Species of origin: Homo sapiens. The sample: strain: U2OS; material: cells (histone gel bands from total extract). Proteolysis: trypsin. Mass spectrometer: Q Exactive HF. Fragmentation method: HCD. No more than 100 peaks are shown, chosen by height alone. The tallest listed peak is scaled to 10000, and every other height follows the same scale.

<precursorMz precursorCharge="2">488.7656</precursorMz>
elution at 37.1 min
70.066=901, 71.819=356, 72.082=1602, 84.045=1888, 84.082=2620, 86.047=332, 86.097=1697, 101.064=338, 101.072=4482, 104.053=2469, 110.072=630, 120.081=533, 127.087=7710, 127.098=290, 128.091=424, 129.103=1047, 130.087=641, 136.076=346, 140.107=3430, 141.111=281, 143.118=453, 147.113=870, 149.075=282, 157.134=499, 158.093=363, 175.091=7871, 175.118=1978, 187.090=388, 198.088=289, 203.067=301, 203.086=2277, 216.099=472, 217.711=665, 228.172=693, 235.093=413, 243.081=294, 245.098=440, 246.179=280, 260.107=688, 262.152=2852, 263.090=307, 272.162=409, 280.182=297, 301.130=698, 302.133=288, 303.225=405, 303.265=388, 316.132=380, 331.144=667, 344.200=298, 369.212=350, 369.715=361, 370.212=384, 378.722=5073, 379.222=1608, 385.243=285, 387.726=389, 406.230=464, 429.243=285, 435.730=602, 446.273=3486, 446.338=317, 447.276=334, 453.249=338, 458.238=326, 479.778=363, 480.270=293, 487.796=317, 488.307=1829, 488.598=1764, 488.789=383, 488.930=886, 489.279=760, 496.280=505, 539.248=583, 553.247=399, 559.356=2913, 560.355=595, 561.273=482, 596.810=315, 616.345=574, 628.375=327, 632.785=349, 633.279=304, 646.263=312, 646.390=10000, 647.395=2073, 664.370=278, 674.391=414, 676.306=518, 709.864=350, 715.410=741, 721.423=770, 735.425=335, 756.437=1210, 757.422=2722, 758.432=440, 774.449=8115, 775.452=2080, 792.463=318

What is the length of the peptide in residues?
The peptide has 8 residues.

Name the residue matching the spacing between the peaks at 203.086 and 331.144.
The distance between the peaks is 128.058, which fits the residue mass of glutamine (Q), 128.059.

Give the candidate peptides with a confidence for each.
AMQSLK(prop)SR
Assignment confidence: strong, 90%

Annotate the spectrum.
mz,ion
175.118,y1 +R
262.152,y2 +S
446.273,y3 +K(prop)
559.356,y4 +L
280.182,y4++
646.390,y5 +S
774.449,y6 +Q
387.726,y6++
453.249,y7++ +M
203.086,b2 +AM
331.144,b3 +Q
158.093,y1-NH3
429.243,y3-NH3
628.375,y5-H2O
756.437,y6-H2O
757.422,y6-NH3
378.722,y6-H2O++
175.091,a2
198.088,int(QS-H2O)
216.099,int(QS)
260.107,int(MQ)
272.162,int(K(prop)S)
385.243,int(SLK(prop))
84.045,immonium Q-NH3
86.097,immonium L/I
101.072,immonium Q
104.053,immonium M
379.222,y6-H2O++ 13C
447.276,y3 13C
560.355,y4 13C
647.395,y5 13C
758.432,y6-NH3 13C
775.452,y6 13C